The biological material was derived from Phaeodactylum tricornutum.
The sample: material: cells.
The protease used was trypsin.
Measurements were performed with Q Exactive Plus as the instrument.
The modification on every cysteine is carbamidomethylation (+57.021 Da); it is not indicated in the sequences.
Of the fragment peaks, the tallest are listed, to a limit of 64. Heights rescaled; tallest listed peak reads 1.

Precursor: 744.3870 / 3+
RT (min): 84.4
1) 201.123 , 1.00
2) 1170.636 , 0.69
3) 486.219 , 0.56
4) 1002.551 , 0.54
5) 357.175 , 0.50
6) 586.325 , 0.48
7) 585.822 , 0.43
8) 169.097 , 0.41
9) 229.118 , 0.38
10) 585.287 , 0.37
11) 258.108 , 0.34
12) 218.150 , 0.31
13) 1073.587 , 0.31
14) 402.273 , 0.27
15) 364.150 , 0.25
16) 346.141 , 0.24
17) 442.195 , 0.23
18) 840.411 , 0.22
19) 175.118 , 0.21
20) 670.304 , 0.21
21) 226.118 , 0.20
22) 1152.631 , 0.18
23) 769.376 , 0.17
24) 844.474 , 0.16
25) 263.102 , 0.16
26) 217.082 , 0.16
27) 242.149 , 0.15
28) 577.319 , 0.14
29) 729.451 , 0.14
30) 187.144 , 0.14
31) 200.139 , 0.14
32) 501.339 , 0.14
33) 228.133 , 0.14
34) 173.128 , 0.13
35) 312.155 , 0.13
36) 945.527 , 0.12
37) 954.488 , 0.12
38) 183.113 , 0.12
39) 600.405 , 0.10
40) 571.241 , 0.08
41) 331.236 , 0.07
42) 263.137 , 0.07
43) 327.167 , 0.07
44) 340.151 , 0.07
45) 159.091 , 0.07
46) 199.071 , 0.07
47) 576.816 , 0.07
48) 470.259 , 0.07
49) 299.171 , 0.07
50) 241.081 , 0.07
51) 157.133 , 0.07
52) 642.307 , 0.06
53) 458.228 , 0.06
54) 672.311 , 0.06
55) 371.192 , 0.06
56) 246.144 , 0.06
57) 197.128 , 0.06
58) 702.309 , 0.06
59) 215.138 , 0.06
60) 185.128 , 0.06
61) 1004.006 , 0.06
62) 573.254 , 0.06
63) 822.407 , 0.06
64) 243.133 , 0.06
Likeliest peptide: DLQEVFDTLPAGTDEVVALAK (99%)
PTMs: none
Molecular formula: C99H159N23O35
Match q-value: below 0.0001
Protein match: AAA+ ATPase domain-containing protein (PTTT1_LOCUS27488, A0A8J9T7K3)
Protein positions: 575-595
Neutral mass: 2230.139 Da
Stretches of unproven order: D1-L2, F6-L9, A20-K21
What each peak is: 157.133 int(AL-CO); 169.097 int(PA); 185.128 int(AL); 187.144 int(TL-CO); 197.128 int(TL-H2O); 199.071 int(DT-H2O); 200.139 y2-H2O; 201.123 a2; 215.138 int(TL); 217.082 int(DT); 218.150 y2; 226.118 int(PAG); 229.118 b2; 242.149 int(LQ); 258.108 int(QE); 263.102 int(FD); 327.167 int(PAGT); 331.236 y3; 340.151 b3-NH3; 346.141 int(FDT-H2O); 357.175 b3; 364.150 int(FDT); 371.192 int(LQE); 402.273 y4; 442.195 int(PAGTD); 470.259 int(LQEV); 486.219 b4; 501.339 y5; 576.816 y12-H2O^2+; 585.287 b5; 585.822 y12^2+; 586.325 y12^2+ 13C; 600.405 y6; 729.451 y7; 844.474 y8; 945.527 y9; 1002.551 y10; 1073.587 y11; 1152.631 y12-H2O; 1170.636 y12